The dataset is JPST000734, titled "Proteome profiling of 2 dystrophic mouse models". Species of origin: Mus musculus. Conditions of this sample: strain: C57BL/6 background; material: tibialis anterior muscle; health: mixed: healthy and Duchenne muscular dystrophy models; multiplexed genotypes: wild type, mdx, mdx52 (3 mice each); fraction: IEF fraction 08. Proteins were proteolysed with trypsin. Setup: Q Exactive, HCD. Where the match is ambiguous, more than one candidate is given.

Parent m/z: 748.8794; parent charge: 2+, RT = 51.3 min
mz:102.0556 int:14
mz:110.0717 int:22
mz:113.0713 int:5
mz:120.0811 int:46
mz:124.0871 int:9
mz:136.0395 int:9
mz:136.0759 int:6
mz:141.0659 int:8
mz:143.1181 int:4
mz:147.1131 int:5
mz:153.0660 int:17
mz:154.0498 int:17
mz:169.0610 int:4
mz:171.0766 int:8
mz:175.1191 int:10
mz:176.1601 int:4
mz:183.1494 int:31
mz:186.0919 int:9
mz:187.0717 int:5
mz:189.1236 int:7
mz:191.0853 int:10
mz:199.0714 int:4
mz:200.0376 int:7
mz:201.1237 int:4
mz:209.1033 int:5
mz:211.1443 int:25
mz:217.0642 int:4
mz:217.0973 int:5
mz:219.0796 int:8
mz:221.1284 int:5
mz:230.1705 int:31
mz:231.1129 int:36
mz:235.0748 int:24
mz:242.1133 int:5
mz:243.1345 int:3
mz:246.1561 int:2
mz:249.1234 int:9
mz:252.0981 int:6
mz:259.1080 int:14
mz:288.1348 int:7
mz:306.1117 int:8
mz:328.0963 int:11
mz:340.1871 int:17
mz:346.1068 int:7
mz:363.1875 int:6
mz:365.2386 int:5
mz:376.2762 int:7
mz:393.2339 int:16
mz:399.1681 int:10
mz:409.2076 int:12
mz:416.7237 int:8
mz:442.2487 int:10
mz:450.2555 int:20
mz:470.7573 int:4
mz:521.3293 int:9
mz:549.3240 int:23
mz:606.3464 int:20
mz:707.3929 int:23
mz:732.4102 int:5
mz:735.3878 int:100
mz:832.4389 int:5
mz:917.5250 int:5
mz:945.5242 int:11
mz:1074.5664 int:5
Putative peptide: (tmt)-YGVGEPLESM(ox)AV, 0.99
Explained intensity: 40%
Protein match: Titin (Ttn, A2ASS6)
Position in protein: 27752-27763
Taxon: Mus musculus
Neutral mass: 1495.744 Da
Explained peaks:
mz:102.0556 int:14 [immonium E]
mz:110.0717 int:22 [n/a]
mz:113.0713 int:5 [n/a]
mz:120.0811 int:46 [n/a]
mz:124.0871 int:9 [n/a]
mz:136.0395 int:9 [n/a]
mz:136.0759 int:6 [immonium Y]
mz:141.0659 int:8 [n/a]
mz:143.1181 int:4 [n/a]
mz:147.1131 int:5 [n/a]
mz:153.0660 int:17 [n/a]
mz:154.0498 int:17 [n/a]
mz:169.0610 int:4 [n/a]
mz:171.0766 int:8 [n/a]
mz:175.1191 int:10 [n/a]
mz:176.1601 int:4 [n/a]
mz:183.1494 int:31 [n/a]
mz:186.0919 int:9 [n/a]
mz:187.0717 int:5 [n/a]
mz:189.1236 int:7 [y2]
mz:191.0853 int:10 [n/a]
mz:199.0714 int:4 [n/a]
mz:200.0376 int:7 [n/a]
mz:201.1237 int:4 [n/a]
mz:209.1033 int:5 [n/a]
mz:211.1443 int:25 [n/a]
mz:217.0642 int:4 [n/a]
mz:217.0973 int:5 [n/a]
mz:219.0796 int:8 [n/a]
mz:221.1284 int:5 [n/a]
mz:230.1705 int:31 [cleaved tag]
mz:231.1129 int:36 [n/a]
mz:235.0748 int:24 [n/a]
mz:242.1133 int:5 [n/a]
mz:243.1345 int:3 [n/a]
mz:246.1561 int:2 [n/a]
mz:249.1234 int:9 [n/a]
mz:252.0981 int:6 [n/a]
mz:259.1080 int:14 [n/a]
mz:288.1348 int:7 [n/a]
mz:306.1117 int:8 [internal-SM(ox)A]
mz:328.0963 int:11 [n/a]
mz:340.1871 int:17 [internal-EPL]
mz:346.1068 int:7 [n/a]
mz:363.1875 int:6 [n/a]
mz:365.2386 int:5 [a1]
mz:376.2762 int:7 [n/a]
mz:393.2339 int:16 [b1]
mz:399.1681 int:10 [n/a]
mz:409.2076 int:12 [n/a]
mz:416.7237 int:8 [n/a]
mz:442.2487 int:10 [n/a]
mz:450.2555 int:20 [b2]
mz:470.7573 int:4 [n/a]
mz:521.3293 int:9 [a3]
mz:549.3240 int:23 [b3]
mz:606.3464 int:20 [b4]
mz:707.3929 int:23 [a5]
mz:732.4102 int:5 [n/a]
mz:735.3878 int:100 [b5]
mz:832.4389 int:5 [b6]
mz:917.5250 int:5 [a7]
mz:945.5242 int:11 [b7]
mz:1074.5664 int:5 [b8]